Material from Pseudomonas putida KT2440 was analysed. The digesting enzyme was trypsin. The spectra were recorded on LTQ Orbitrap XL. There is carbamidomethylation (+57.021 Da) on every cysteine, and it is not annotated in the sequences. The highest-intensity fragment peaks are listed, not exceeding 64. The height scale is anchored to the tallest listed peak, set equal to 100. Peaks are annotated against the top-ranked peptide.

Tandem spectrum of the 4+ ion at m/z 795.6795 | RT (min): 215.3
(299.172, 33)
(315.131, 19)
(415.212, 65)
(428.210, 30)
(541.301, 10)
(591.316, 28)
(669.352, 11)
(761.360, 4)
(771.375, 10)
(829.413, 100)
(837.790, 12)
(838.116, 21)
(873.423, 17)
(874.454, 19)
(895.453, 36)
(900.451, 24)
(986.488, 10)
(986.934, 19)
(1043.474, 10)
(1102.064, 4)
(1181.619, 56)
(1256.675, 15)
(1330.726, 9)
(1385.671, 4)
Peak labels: {"int(VAQ)": 299.172, "int(GEQ)": 315.131, "y7(2+)": 415.212, "b4": 428.210, "b5": 541.301, "y11(2+)": 591.316, "b6": 669.352, "y7": 829.413, "y23(3+)": 837.790, "y8": 900.451, "y11": 1181.619}
Best match: LGEQLQPLVAQVQAHSLWPALAPQDDKAR
Estimated confidence: 60%
Also possible: another sequence or form 40%